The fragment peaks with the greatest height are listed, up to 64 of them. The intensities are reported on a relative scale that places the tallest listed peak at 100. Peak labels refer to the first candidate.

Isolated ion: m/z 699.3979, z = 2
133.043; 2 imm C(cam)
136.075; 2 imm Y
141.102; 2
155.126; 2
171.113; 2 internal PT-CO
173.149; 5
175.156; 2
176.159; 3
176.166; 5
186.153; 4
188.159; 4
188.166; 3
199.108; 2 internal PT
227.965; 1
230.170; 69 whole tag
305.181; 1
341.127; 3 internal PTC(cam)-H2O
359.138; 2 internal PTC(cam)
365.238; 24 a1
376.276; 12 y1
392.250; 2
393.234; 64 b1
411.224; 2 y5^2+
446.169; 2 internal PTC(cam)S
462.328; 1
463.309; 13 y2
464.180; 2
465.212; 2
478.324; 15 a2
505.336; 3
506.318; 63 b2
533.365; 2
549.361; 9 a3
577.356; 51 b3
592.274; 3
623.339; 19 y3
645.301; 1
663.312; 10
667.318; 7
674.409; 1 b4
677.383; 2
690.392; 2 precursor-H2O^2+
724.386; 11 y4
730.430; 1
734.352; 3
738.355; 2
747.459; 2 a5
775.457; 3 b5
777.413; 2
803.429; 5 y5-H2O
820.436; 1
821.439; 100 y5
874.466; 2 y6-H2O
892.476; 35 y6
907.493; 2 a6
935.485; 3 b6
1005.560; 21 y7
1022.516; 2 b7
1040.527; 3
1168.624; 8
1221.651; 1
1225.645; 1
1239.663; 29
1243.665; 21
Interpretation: (tmt)-YLAPTC(cam)SK(tmt)
P(correct): 99%
Modified residues: a TMT 6/10/11-plex tag on the N-terminus, carbamidomethylation on C6 and a TMT 6/10/11-plex tag on K8 | Precursor error: +1.6 ppm | Matched intensity: 79% | Protein: PDZ and LIM domain protein Zasp (Zasp52, A1ZA47) | Location: 2076-2083 | Taxon: Drosophila melanogaster

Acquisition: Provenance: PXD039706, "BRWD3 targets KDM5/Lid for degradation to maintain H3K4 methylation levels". Sample source (organism): Drosophila melanogaster. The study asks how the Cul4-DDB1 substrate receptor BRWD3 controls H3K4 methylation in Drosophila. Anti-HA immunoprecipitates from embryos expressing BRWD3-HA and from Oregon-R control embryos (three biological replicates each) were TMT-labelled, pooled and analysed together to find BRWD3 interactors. Recorded for this sample: material: embryos; time: 18-24 h after egg laying; extract: anti-HA immunoprecipitation; mixed conditions: BRWD3-HA IP and Oregon-R control IP, 3 replicates each. The digest was prepared with trypsin. Instrument: Orbitrap Fusion; fragmentation: HCD.